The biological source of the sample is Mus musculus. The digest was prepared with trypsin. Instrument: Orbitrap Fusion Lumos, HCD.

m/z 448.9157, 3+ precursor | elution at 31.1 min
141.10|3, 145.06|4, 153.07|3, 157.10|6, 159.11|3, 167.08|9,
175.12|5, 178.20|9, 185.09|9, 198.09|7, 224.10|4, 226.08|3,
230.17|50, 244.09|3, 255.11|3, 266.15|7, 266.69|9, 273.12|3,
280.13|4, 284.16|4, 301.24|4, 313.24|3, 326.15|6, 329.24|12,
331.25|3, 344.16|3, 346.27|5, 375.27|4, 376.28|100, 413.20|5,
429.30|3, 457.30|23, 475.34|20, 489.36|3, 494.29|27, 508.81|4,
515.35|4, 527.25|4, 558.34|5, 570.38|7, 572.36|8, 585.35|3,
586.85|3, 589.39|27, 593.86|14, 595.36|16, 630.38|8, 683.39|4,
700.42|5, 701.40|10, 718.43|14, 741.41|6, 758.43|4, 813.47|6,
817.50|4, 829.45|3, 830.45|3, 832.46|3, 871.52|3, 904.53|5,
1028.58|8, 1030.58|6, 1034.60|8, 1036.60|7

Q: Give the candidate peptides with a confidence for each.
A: GSAGAPSVENVK[+229.1629]
Assignment confidence: very high
Also possible: none

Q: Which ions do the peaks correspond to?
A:
- y1, 376.28
- whole tag, 230.17
- y3, 589.39
- y2, 475.34
- y4, 718.43
- y4-NH3, 701.40
- y3-NH3, 572.36
- b3-H2O, 198.09
- internal PSV-H2O, 266.15
- b5-H2O, 326.15
- internal PSVE, 413.20
- y6, 904.53
- y4-H2O, 700.42
- y5, 817.50
- b2, 145.06
- internal PSV, 284.16
- internal PSVEN, 527.25
- b4-H2O, 255.11
- b5, 344.16
- b4, 273.12